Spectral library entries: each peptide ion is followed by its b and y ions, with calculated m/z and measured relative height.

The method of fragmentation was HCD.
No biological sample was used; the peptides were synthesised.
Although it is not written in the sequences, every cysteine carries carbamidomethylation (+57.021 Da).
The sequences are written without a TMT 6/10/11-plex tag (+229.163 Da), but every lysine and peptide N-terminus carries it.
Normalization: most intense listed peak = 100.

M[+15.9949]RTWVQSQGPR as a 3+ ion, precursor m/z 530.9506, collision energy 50
1058.538(31.6) = y9
957.490(54.0) = y8
771.411(73.7) = y7
672.342(82.9) = y6
607.823(17.1) = y10++
544.284(88.1) = y5
457.252(35.5) = y4
329.193(56.6) = y3
272.172(31.6) = y2
175.119(100.0) = y1
136.589(1.3) = y2++

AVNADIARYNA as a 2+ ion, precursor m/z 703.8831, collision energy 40
1106.559(9.0) = y10
1007.490(9.0) = y9
893.448(5.0) = y8
884.504(9.0) = b7
822.410(5.0) = y7
813.467(16.0) = b6
707.383(59.0) = y6
700.383(100.0) = b5
659.359(4.0) = b10++
594.299(7.0) = y5
585.356(14.0) = b4
523.262(7.0) = y4
520.806(14.0) = b8++
514.319(24.0) = b3
400.276(26.0) = b2
367.161(3.0) = y3
301.207(63.0) = b1
204.098(6.0) = y2

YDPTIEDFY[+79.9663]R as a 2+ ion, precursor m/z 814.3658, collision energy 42
1120.471(38.0) = y8
1063.515(14.0) = b7
948.488(3.0) = b6
922.371(4.0) = y6
819.445(7.0) = b5
809.287(4.0) = y5
706.361(18.0) = b4
680.244(15.0) = y4
605.313(3.0) = b3
565.217(64.0) = y3
508.260(100.0) = b2
418.149(8.0) = y2
393.234(24.0) = b1
175.119(42.0) = y1

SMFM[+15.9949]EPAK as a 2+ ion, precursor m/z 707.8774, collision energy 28
1098.552(3.0) = y7
1039.479(3.0) = b7
967.512(6.0) = y6
871.389(19.0) = b5
820.444(7.0) = y5
742.347(8.0) = b4
673.408(20.0) = y4
595.311(28.0) = b3
544.366(100.0) = y3
448.243(34.0) = b2
447.313(5.0) = y2
376.276(32.0) = y1
317.202(36.0) = b1

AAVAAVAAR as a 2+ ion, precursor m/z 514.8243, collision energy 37
783.493(37.0) = b7
728.441(46.0) = y8
712.456(43.0) = b6
657.404(21.0) = y7
613.387(91.0) = b5
558.336(16.0) = y6
542.350(52.0) = b4
487.299(14.0) = y5
471.313(22.0) = b3
372.244(25.0) = b2
317.193(6.0) = y3
301.207(22.0) = b1
175.119(100.0) = y1

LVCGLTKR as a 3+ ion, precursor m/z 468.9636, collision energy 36
1062.629(7.8) = y7
963.561(13.7) = y6
873.507(7.8) = b6
803.530(11.8) = y5
772.459(19.6) = b5
659.375(74.5) = b4
615.886(47.1) = b7++
602.353(29.4) = b3
531.818(58.8) = y7++
482.284(15.7) = y6++
442.323(35.3) = b2
402.269(9.8) = y5++
373.758(3.9) = y4++
343.254(92.1) = b1
317.216(3.9) = y3++
266.692(5.9) = y2++
175.119(100.0) = y1

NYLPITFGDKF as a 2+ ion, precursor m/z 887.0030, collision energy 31
1429.793(8.3) = y10
1266.729(13.9) = y9
1250.662(16.7) = b9
1153.646(100.0) = y8
1135.635(2.8) = b8
1078.613(2.8) = b7
1056.593(5.6) = y7
943.509(19.4) = y6
931.545(5.6) = b6
842.461(13.9) = y5
830.497(11.1) = b5
804.464(11.1) = b10++
717.413(2.8) = b4
695.393(11.1) = y4
638.371(2.8) = y3
620.361(77.8) = b3
523.344(36.1) = y2
507.276(47.2) = b2
344.213(16.7) = b1

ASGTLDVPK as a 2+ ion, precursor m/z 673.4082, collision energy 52
774.419(88.0) = b6
687.424(4.0) = y4
659.393(12.0) = b5
572.397(7.0) = y3
546.308(47.0) = b4
473.328(100.0) = y2
445.261(42.0) = b3
388.239(40.0) = b2
376.276(66.0) = y1
301.207(61.0) = b1